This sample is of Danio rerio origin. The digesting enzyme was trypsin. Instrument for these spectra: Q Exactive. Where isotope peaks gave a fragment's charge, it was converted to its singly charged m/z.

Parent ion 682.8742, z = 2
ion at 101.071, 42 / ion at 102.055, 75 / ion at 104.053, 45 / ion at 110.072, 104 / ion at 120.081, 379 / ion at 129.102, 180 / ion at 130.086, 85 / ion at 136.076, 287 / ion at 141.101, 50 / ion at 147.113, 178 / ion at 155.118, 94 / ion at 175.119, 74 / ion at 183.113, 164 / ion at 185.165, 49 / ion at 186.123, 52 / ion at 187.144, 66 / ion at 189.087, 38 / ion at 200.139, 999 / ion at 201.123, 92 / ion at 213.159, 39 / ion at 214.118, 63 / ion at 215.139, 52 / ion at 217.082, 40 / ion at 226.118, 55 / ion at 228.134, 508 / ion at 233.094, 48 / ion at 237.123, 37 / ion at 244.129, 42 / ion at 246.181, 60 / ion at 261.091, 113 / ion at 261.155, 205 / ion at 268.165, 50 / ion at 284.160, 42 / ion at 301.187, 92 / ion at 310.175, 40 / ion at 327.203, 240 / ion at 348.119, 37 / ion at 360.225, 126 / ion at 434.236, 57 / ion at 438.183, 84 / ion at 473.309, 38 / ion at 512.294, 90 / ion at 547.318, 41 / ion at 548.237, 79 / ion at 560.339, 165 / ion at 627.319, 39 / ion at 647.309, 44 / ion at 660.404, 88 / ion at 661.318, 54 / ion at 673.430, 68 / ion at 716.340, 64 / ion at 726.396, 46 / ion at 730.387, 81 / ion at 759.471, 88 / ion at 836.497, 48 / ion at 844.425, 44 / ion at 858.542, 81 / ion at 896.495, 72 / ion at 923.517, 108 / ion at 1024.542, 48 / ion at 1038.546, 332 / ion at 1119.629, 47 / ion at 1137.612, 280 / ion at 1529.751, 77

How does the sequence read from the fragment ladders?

The precursor at m/z 682.8742, charge 2+, has a neutral mass of 1363.734 Da.

y series, reading in from the C-terminus, initial value water plus a proton (19.018):
y1 147.113: +128.095 = K
y2 261.155: +114.042 = N
y3 360.225: +99.070 = V
y4 473.309: +113.084 = L/I
y5 560.339: +87.030 = S
y6 673.430: +113.091 = L/I
y7 836.497: +163.067 = Y
y8 923.517: +87.020 = S
y9 1038.546: +115.029 = D
y10 1137.612: +99.066 = V
Gap between the last y ion and the whole peptide (MH+): 227.13 = a gap that fits A + R, or L/I + N, or Q + V (order open)

The b-ion series, read from the N-terminus, with a start of 1.007 (one proton):
b2 228.134: +227.127 = a gap that fits A + R, or L/I + N, or Q + V (order open)
b3 327.203: +99.069 = V

Putting the steps together: (227.127 Da)VDSYLSLVNK. This is not a full sequence. Mass does not tell L from I, so L stands for either.

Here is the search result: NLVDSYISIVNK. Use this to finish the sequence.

227.127: NL, 227.127 by calculation
Total: 1363.735 Da calculated, 1363.734 Da from the precursor.

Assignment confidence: 0.99
Annotation: 147.113 y1 | 261.155 y2 | 360.225 y3 | 473.309 y4 | 560.339 y5 | 673.430 y6 | 836.497 y7 | 923.517 y8 | 1038.546 y9 | 1137.612 y10 | 228.134 b2 | 327.203 b3 | 129.102 y1-H2O | 130.086 y1-NH3 | 244.129 y2-NH3 | 310.175 b3-NH3 | 200.139 a2 | 183.113 internal IS-H2O | 185.165 internal LV-CO | 186.123 internal VN-CO | 201.123 internal IS | 213.159 internal LV | 214.118 internal VN | 136.076 imm. Y